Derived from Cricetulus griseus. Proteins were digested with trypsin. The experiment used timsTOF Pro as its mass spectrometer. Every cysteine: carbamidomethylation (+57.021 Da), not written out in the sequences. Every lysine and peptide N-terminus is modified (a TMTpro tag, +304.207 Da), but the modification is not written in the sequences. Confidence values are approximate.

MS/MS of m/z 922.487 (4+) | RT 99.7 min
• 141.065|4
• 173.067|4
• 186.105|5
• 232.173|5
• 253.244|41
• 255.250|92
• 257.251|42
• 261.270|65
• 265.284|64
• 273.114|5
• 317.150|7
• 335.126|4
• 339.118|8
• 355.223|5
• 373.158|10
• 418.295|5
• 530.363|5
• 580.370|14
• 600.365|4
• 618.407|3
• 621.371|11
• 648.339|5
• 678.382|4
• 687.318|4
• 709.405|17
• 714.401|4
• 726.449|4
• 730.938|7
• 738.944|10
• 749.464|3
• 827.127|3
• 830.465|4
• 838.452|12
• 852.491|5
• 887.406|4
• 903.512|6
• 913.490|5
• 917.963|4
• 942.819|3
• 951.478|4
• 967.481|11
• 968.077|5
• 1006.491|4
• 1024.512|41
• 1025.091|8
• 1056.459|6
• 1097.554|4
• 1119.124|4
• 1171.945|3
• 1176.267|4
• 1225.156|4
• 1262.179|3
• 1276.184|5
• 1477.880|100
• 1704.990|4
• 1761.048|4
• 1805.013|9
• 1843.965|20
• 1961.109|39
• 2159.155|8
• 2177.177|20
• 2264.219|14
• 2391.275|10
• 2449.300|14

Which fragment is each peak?
y2 +EK at 580.370 | y3 +E at 709.405 | y4 +E at 838.452 | y5 +E at 967.481 | y6 +G at 1024.512 | y9++ +GTL at 648.339 | y21+++ at 942.819 | b1 +L at 418.295 | b3 +TV at 618.407 | b8 at 1477.880 | b10++ +PE at 852.491 | b11 +T at 1805.013 | b13 +GV at 1961.109 | b15 +SE at 2177.177 | b16 +S at 2264.219 | b18 +QG at 2449.300 | b18++ at 1225.156 | y6-H2O at 1006.491 | b8-NH3++ at 730.938 | b15-H2O at 2159.155 | precursor++ at 1843.965

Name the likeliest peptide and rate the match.
LTVENSPKPETGVSESQGTLGEEEEK 99%